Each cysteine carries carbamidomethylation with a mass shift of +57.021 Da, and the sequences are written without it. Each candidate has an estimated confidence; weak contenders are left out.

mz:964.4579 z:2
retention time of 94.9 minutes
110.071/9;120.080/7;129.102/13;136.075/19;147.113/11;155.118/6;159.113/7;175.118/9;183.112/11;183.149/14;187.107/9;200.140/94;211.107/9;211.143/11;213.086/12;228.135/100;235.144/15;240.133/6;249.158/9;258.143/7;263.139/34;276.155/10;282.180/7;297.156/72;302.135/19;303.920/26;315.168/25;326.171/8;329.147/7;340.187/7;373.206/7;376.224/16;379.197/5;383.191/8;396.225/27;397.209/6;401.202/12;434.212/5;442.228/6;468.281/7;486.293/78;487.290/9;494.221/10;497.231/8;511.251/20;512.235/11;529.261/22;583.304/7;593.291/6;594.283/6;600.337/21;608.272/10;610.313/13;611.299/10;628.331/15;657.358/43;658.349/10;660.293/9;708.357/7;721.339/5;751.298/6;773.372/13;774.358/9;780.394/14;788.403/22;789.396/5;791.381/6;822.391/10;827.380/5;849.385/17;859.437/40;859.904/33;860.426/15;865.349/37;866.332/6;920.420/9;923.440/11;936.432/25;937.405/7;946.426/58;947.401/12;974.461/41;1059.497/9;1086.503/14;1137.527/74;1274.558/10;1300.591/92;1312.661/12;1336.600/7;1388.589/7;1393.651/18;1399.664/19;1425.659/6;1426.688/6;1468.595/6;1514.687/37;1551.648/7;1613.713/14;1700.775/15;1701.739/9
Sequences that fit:
  NLSVDVYYDAMGNPLEK: 0.99
PTMs: none
Intensity explained: 62%
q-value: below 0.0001
Species: Mus musculus
Order taken from the database: N1-L2, P14-L15
Labelled peaks:
y1: 147.113
y2: 276.155
y4: 486.293
y5: 600.337
y6: 657.358
y7: 788.403
y8: 859.437
y9: 974.461
y10: 1137.527
y11: 1300.591
y12: 1399.664
y13: 1514.687
y15: 1700.775
b2: 228.135
b3: 315.168
b5: 529.261
b6: 628.331
y1-H2O: 129.102
y2-H2O: 258.143
y4-H2O: 468.281
y5-NH3: 583.304
b2-NH3: 211.107
b3-H2O: 297.156
b4-H2O: 396.225
b4-NH3: 397.209
b5-H2O: 511.251
b5-NH3: 512.235
b6-H2O: 610.313
b6-NH3: 611.299
a2: 200.140
int SV-CO: 159.113
int PL-CO: 183.149
int SV: 187.107
int PL: 211.143
int VY-CO: 235.144
int VY: 263.139
int SVD: 302.135
int PLE: 340.187
int SVDV: 401.202
imm Y: 136.075

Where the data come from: Sample: Mus musculus. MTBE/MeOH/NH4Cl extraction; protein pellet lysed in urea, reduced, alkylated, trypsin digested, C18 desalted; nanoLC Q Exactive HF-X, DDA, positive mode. Sample details: genotype: wild type; health: healthy. Proteolysis: trypsin. Recorded with HCD fragmentation (instrument: Q Exactive HF-X).